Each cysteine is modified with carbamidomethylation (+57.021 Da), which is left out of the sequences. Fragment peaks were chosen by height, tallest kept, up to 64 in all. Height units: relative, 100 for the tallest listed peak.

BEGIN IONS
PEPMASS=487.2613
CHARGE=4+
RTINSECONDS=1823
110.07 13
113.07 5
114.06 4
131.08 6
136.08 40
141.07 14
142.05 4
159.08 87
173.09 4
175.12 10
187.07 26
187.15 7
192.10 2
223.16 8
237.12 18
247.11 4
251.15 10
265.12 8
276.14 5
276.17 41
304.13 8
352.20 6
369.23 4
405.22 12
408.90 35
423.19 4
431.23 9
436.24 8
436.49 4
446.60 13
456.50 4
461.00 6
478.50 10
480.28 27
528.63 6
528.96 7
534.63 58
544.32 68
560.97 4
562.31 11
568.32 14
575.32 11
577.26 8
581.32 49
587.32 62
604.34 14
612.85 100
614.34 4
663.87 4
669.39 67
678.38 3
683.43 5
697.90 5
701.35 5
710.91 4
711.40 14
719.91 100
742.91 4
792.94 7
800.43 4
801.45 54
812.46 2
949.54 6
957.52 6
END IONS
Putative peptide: DAGTYTLHIIKRGDETR (prob. 99%)
PTMs: none
Precursor error: +7.4 ppm
Intensity explained: 80%
From protein: Pregnancy-specific beta-1-glycoprotein 9 (PSG9, Q00887)
Precursor neutral mass: 1945.016 Da
Identified fragments: y12++ = 719.91, y10++ = 612.85, a2+ = 159.08, y9++ = 544.32, y11++ = 669.39, y15+++ = 587.32, y13+++ = 534.63, y13++ = 801.45, y2+ = 276.17, immonium Y = 136.08, y10+++ = 408.90, y12+++ = 480.28, b2+ = 187.07, int(TY-CO) = 237.12, y14+++ = 568.32, y10-NH3++ = 604.34, y12-NH3++ = 711.40, immonium H = 110.07, y11+++ = 446.60, y1+ = 175.12, int(LH) = 251.15, y7++ = 431.23, y5+ = 577.26, int(LH-CO) = 223.16, int(TY) = 265.12, y13-NH3++ = 792.94, int(TLH) = 352.20, y8-NH3+ = 957.52, int(GTYT) = 423.19, y12-H2O++ = 710.91, int(TY-H2O) = 247.11

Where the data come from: The sample was prepared from Homo sapiens. Digest: trypsin. Fragmentation was carried out by HCD.